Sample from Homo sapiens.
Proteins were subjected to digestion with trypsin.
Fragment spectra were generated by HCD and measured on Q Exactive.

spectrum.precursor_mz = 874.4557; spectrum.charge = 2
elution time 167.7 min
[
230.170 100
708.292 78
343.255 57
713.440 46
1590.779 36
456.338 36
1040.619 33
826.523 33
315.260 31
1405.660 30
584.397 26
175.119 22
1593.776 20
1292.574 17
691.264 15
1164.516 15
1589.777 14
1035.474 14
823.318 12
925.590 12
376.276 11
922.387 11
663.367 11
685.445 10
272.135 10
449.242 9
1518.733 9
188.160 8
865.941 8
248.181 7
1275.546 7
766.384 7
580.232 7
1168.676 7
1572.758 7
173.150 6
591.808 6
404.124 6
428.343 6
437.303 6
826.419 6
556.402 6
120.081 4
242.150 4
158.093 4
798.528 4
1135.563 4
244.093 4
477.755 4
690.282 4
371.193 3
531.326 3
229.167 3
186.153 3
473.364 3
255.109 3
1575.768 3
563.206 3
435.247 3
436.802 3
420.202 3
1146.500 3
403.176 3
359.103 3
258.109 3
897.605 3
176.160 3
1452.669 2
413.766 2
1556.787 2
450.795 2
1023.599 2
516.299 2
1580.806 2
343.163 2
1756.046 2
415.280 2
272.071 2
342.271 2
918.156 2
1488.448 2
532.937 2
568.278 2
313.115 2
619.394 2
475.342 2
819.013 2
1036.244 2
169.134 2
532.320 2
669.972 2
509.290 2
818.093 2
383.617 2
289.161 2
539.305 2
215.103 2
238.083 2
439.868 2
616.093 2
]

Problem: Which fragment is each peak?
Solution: 158.093: y_1-NH3, 175.119: y_1, 215.103: internal VD, 230.170: intact tag, 242.150: internal LQ, 244.093: internal DQ, 258.109: internal QE, 272.135: y_2-NH3, 289.161: y_2, 315.260: a_1, 343.163: internal VDQ, 343.255: b_1, 371.193: internal LQE, 403.176: y_3-NH3, 404.124: internal DQC(cam), 420.202: y_3, 428.343: a_2, 456.338: b_2, 556.402: a_3, 563.206: y_4-NH3, 580.232: y_4, 584.397: b_3, 685.445: a_4, 691.264: y_5-NH3, 708.292: y_5, 713.440: b_4, 798.528: a_5, 823.318: y_6, 826.523: b_5, 865.941: precursor-NH3^2+, 922.387: y_7, 925.590: b_6, 1023.599: b_7-NH3, 1035.474: y_8, 1040.619: b_7, 1146.500: y_9-H2O, 1164.516: y_9, 1168.676: b_8, 1275.546: y_10-NH3, 1292.574: y_10, 1405.660: y_11

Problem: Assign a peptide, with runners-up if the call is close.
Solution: (tmt)-LLQEIVDQC(cam)MNR 99%

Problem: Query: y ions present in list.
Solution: y1, y2, y3, y4, y5, y6, y7, y8, y9, y10 and y11.

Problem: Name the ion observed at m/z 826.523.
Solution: At m/z 826.523 the ion is b_5, which denotes the first 5 residues (LLQEI), charge 1+.